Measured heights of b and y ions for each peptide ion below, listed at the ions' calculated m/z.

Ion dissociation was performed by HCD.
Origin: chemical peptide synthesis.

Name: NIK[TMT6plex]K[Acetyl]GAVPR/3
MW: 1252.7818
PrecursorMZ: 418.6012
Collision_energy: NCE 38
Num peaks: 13
175.119 48 y1
228.134 22 b2
272.172 59 y2
293.200 10 b3^2
335.206 3 y6^2
371.240 18 y3
442.277 27 y4
499.299 100 y5
513.835 48 y7^2
570.377 5 y8^2
585.392 26 b3
669.404 31 y6
755.498 7 b4

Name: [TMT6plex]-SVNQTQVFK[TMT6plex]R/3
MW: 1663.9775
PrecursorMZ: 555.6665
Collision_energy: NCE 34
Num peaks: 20
175.119 100 y1
266.692 4 y2^2
317.202 35 b1
340.226 15 y3^2
389.760 17 y4^2
416.271 34 b2
453.790 15 y5^2
504.314 18 y6^2
530.314 53 b3
568.343 14 y7^2
625.364 31 y8^2
658.372 38 b4
674.899 30 y9^2
679.445 7 y3
745.940 72 b9^2
759.420 22 b5
778.514 6 y4
887.478 16 b6
906.572 5 y5
986.547 9 b7

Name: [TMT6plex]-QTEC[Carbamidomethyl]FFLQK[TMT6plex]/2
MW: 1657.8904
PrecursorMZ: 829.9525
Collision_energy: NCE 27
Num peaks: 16
358.229 96 b1
376.276 94 y1
459.276 30 b2
504.334 62 y2
588.319 55 b3
617.418 47 y3
748.350 34 b4
764.487 46 y4
895.418 39 b5
911.555 37 y5
1042.487 57 b6
1071.586 58 y6
1155.571 59 b7
1200.628 30 y7
1283.629 54 b8
1301.676 100 y8

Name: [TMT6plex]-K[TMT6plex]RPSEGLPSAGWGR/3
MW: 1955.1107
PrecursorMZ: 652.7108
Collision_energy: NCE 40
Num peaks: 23
175.119 100 y1
232.140 5 y2
365.685 6 y7^2
372.268 14 b2^2
422.227 23 y8^2
475.241 5 y4
528.832 8 b5^2
546.278 7 y5
557.343 13 b6^2
587.428 5 b1
613.885 13 b7^2
633.310 13 y6
662.411 6 b8^2
685.352 6 y13^2
705.927 21 b9^2
730.363 36 y7
741.446 13 b10^2
769.956 41 b11^2
843.447 6 y8
862.996 5 b12^2
891.507 47 b13^2
1029.511 6 y10
1213.596 39 y12

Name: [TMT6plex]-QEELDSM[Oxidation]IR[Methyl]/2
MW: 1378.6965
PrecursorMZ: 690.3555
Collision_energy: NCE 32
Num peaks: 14
189.135 53 y1
302.219 10 y2
358.229 35 b1
487.271 25 b2
536.286 54 y4
616.314 29 b3
729.398 14 b4
764.397 8 y6
844.425 100 b5
893.440 6 y7
931.457 16 b6
1022.482 7 y8
1078.492 19 b7
1191.576 8 b8

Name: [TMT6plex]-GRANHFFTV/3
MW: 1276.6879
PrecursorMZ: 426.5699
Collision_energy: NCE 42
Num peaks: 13
110.071 78 Imm-H
118.086 23 y1
219.134 20 y2
222.150 5 b2^2
257.669 2 b3^2
287.192 2 b1
314.690 59 b4^2
383.220 100 b5^2
456.754 23 b6^2
514.330 5 b3
530.288 2 b7^2
628.373 29 b4
765.432 13 b5

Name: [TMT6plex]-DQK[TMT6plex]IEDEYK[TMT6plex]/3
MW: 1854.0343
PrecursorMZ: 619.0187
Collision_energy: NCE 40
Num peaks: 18
345.197 73 b1
376.276 53 y1
415.760 32 b3^2
472.302 11 b4^2
473.256 28 b2
536.824 34 b5^2
539.339 42 y2
594.337 100 b6^2
658.859 29 b7^2
668.382 68 y3
691.900 13 y7^2
740.390 7 b8^2
755.930 30 y8^2
783.409 38 y4
912.451 33 y5
1025.535 24 y6
1072.640 7 b5
1187.667 17 b6

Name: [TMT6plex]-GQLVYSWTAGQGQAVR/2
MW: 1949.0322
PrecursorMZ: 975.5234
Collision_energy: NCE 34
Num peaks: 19
175.119 64 y1
287.192 45 b1
415.250 91 b2
528.334 100 b3
530.305 9 y5
627.403 100 b4
715.385 18 y7
786.422 27 y8
790.466 45 b5
877.498 27 b6
887.469 27 y9
1063.577 9 b7
1073.549 18 y10
1160.581 55 y11
1164.625 18 b8
1235.662 9 b9
1323.644 64 y12
1422.712 27 y13
1535.797 9 y14

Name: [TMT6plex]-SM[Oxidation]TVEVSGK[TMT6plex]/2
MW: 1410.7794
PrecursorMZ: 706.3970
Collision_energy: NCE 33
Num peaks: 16
317.202 66 b1
376.276 31 y1
433.297 59 y2
464.238 27 b2
520.329 100 y3
565.285 23 b3
619.398 83 y4
664.354 33 b4
748.440 74 y5
793.396 33 b5
847.509 48 y6
892.465 20 b6
948.556 24 y7
979.497 6 b7
1036.518 3 b8
1095.592 5 y8

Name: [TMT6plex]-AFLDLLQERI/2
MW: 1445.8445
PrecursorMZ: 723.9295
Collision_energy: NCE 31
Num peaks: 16
288.203 18 y2
301.207 24 b1
417.246 2 y3
448.276 15 b2
545.304 3 y4
561.360 11 b3
658.388 43 y5
676.387 100 b4
771.472 82 y6
789.471 26 b5
886.499 9 y7
902.555 26 b6
999.583 11 y8
1030.613 12 b7
1146.652 23 y9
1159.656 14 b8

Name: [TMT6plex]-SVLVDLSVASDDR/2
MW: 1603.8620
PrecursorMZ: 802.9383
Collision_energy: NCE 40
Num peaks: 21
175.119 79 y1
290.146 100 y2
317.202 55 b1
405.173 5 y3
416.271 53 b2
492.205 4 y4
529.355 49 b3
563.242 6 y5
628.423 20 b4
662.310 3 y6
743.450 54 b5
749.342 7 y7
856.534 10 b6
862.427 38 y8
943.566 11 b7
977.453 9 y9
1042.635 1 b8
1076.522 6 y10
1113.672 1 b9
1189.606 6 y11
1288.674 3 y12

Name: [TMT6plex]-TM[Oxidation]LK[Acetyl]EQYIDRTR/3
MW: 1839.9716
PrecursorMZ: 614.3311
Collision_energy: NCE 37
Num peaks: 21
175.119 30 y1
216.638 100 y3^2
274.151 2 y4^2
276.167 12 y2
330.693 5 y5^2
331.218 10 b1
381.225 4 b4^2
412.225 7 y6^2
432.268 17 y3
476.254 39 y7^2
478.253 8 b2
540.775 6 y8^2
547.295 6 y4
591.337 10 b3
625.828 7 y9^2
660.379 4 y5
682.370 8 y10^2
761.443 9 b4
783.413 2 b10^2
823.442 4 y6
890.485 7 b5